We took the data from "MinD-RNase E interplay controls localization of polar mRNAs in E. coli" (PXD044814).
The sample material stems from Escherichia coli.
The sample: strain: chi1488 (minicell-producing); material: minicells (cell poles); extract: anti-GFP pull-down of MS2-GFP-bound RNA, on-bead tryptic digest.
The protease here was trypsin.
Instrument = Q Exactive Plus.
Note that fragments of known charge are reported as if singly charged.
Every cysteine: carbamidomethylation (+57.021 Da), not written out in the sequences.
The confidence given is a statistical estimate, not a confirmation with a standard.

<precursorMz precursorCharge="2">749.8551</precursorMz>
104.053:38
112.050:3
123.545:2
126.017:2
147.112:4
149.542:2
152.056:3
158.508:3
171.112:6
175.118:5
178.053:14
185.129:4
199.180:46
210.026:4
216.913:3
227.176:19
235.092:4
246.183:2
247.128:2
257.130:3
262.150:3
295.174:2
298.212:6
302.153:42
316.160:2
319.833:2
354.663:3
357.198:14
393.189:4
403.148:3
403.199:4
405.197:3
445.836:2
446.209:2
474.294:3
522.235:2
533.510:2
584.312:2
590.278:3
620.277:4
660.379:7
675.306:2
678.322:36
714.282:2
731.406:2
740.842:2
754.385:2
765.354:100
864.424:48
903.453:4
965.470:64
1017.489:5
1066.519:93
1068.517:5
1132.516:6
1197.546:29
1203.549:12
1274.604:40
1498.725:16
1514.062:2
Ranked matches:
1. LGMMTTVSGVEMSR (confidence 0.99)
Chemical formula: C60H107N17O21S3
Explained intensity: 59%
Backbone bonds with an ion: 11 of 13
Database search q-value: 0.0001
Protein's organism: Escherichia coli
Order taken from the database: L1-G2, G9-V10
Fragment annotation: 765.35 -> y7+ | 1066.52 -> y10+ | 965.47 -> y9+ | 864.42 -> y8+ | 302.15 -> b3+ | 104.05 -> imm M | 678.32 -> y6+ | 171.11 -> b2+ | 175.12 -> y1+ | 393.19 -> y3+ | 590.28 -> y11-H2O++ | 262.15 -> y2+ | 522.24 -> y4+